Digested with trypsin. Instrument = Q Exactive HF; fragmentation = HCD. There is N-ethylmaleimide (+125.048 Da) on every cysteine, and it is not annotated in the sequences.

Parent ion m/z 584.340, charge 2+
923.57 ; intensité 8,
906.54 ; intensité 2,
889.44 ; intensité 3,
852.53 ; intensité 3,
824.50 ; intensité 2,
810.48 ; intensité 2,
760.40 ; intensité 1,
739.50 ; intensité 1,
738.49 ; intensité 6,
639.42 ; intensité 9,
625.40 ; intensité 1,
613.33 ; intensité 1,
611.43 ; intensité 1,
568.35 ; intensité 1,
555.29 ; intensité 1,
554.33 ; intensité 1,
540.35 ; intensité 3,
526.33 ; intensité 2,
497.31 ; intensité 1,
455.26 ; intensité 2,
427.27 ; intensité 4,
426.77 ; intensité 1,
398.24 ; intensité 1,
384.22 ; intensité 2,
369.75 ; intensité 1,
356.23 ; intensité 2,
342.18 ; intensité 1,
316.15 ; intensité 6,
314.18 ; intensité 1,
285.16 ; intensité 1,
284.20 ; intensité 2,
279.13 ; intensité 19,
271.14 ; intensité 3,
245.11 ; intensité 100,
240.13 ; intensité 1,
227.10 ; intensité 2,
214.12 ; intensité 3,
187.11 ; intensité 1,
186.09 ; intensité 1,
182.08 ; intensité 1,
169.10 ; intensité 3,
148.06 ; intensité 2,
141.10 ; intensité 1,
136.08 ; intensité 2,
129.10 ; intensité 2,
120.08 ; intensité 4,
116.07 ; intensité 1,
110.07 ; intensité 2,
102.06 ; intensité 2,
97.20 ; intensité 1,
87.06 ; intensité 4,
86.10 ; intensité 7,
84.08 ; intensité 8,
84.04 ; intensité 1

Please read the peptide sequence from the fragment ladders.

The neutral mass is 1166.665 Da for the 2+ precursor at m/z 584.340.

y series, C-terminal end first, starting from the mass of water plus a proton (19.018):
y1 148.06: +129.04 = E
y2 245.11: +97.05 = P
y3 316.15: +71.04 = A
Step from the last y ion to MH+: 851.52 = an open gap

b series, read from the N-terminus, beginning at a proton (1.007):
b? 356.23: +355.22 = an open gap
b? 427.27: +71.04 = A
b? 540.35: +113.08 = L/I
b? 639.42: +99.07 = V
b? 738.49: +99.07 = V
b? 852.53: +114.04 = N
b? 923.57: +71.04 = A
The gap from the last b ion to the whole peptide (MH+, less water) is 226.09, which corresponds to a gap that could be E + P

From these steps alone: [355.22 Da]ALVVNAPE. Read L as L or I.

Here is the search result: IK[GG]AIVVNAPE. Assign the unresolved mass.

IK[GG] weighs 355.222, for the gap of 355.22.
The peptide's calculated mass is 1166.666 Da.

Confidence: 0.99
Annotation: 84.04 [imm E-H2O]; 86.10 [imm L/I]; 87.06 [imm N]; 102.06 [imm E]; 141.10 [internal AP-CO]; 148.06 [y1]; 169.10 [internal AP]; 186.09 [internal NA]; 214.12 [internal VN]; 227.10 [y2-H2O]; 245.11 [y2]; 284.20 [internal AIV]; 285.16 [internal VNA]; 314.18 [internal K[GG]A]; 316.15 [y3]; 356.23 [b2]; 369.75 [b6²⁺]; 384.22 [internal VVNA]; 426.77 [b7²⁺]; 427.27 [b3]; 526.33 [internal K[GG]AIV]; 540.35 [b4]; 611.43 [a5]; 639.42 [b5]; 738.49 [b6]; 852.53 [b7]; 906.54 [b8-NH3]; 923.57 [b8]